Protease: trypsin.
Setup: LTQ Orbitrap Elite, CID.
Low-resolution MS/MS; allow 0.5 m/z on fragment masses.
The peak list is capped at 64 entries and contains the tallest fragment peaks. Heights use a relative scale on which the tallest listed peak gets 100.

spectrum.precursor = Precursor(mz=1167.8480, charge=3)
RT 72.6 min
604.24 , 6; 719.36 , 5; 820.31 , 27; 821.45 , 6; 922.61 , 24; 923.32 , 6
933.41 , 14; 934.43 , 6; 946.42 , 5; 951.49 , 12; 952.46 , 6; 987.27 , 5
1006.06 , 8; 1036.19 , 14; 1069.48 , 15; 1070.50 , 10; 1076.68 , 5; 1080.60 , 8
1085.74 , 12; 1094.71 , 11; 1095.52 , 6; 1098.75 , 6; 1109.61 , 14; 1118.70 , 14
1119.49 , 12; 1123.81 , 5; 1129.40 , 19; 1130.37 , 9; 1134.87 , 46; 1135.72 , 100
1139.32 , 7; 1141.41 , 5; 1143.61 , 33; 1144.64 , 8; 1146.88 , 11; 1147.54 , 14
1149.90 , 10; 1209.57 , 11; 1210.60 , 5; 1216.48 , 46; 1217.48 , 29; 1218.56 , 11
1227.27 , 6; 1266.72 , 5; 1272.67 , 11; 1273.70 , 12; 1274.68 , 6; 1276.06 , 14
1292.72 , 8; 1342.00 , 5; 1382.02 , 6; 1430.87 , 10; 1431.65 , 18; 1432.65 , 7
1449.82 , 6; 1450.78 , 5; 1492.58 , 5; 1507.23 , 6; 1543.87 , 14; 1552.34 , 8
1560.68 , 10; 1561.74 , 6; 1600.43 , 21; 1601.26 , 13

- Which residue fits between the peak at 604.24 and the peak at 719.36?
  Measured gap 115.12 versus residue mass 115.03: a match to aspartate (D).

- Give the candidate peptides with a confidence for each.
  1) GKETPEPLVEEGPQS(+79.97)PEGESQPWLTDDADQR (0.98)

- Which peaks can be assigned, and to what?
  y5 = 604.24, y6 +D = 719.36, y7 +T = 820.31, y8 +L = 933.41, y9 +W = 1119.49, y10 +P = 1216.48, y12 +SQ = 1431.65, y13 +E = 1560.68, y17++ = 1006.06, y19++ +PQ = 1118.70, y20++ +G = 1146.88, y25++ = 1430.87, y27++ +PE = 1543.87, b9 = 951.49, b10 +E = 1080.60, b11 +E = 1209.57, b12 +G = 1266.72, b19++ = 1036.19, b21++ +SQ = 1143.61, b26++ = 1449.82, b27++ +D = 1507.23, b29++ +AD = 1600.43, y19-H3PO4++ = 1069.48, y19-H2O++ = 1109.61, y22-H3PO4++ = 1227.27, b19-H3PO4++ = 987.27, b21-H3PO4++ = 1094.71, b24-H3PO4++ = 1292.72, y16++ or b18-H3PO4++ = 922.61, y22++ or b23-H2O++ = 1276.06, precursor-H3PO4+++ = 1134.87, y7 M+1 = 821.45, b9 M+1 = 952.46, b11 M+1 = 1210.60, y10 M+1 = 1217.48, y12 M+1 = 1432.65, y13 M+1 = 1561.74

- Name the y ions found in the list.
  y5, y6, y7, y8, y9, y10, y12, y13, y17, y19, y20, y25 and y27.

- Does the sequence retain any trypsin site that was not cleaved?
  1 missed, following K2.

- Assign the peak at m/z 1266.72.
  The signal at m/z 1266.72 corresponds to b12, namely the first 12 residues (GKETPEPLVEEG), charge 1+.

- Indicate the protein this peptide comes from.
  Capping protein-inhibiting regulator of actin dynamics (Cracd, Q5PR69), residues 479 to 509.